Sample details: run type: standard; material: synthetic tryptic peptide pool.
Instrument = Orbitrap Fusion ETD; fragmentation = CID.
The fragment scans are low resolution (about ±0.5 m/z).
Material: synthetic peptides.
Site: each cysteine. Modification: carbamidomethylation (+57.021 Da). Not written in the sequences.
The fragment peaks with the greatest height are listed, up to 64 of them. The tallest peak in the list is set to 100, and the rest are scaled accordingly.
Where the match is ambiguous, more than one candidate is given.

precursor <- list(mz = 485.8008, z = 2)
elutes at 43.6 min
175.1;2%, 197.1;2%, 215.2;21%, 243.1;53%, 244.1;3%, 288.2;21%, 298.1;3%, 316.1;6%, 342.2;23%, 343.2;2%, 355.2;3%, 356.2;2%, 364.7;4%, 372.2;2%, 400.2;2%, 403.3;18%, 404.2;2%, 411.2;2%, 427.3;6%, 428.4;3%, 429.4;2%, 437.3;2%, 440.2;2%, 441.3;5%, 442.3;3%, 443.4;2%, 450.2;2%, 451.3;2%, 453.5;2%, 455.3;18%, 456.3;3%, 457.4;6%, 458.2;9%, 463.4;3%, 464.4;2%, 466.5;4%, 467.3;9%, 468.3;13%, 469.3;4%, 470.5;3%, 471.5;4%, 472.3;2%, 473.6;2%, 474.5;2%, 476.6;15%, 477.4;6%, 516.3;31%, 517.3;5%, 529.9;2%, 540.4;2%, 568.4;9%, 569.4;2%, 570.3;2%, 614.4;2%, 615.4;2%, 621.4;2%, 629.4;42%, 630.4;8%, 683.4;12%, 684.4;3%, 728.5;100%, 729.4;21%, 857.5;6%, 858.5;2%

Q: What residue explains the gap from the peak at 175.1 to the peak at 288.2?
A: For a gap of 113.1, the match is leucine or isoleucine (L/I), with residue mass 113.1.

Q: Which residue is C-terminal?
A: Arginine, i.e. R.

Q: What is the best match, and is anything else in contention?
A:
  IEVLIDLR, probability 0.99

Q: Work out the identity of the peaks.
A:
* 175.1 = y(1)
* 215.2 = a(2)
* 243.1 = b(2)
* 288.2 = y(2)
* 342.2 = b(3)
* 364.7 = y(6)++
* 403.3 = y(3)
* 404.2 = y(3) 13C
* 427.3 = a(4)
* 437.3 = b(4)-H2O
* 455.3 = b(4)
* 456.3 = b(4) 13C
* 476.6 = precursor-H2O++
* 516.3 = y(4)
* 517.3 = y(4) 13C
* 568.4 = b(5)
* 569.4 = b(5) 13C
* 629.4 = y(5)
* 630.4 = y(5) 13C
* 683.4 = b(6)
* 684.4 = b(6) 13C
* 728.5 = y(6)
* 729.4 = y(6) 13C
* 857.5 = y(7)
* 858.5 = y(7) 13C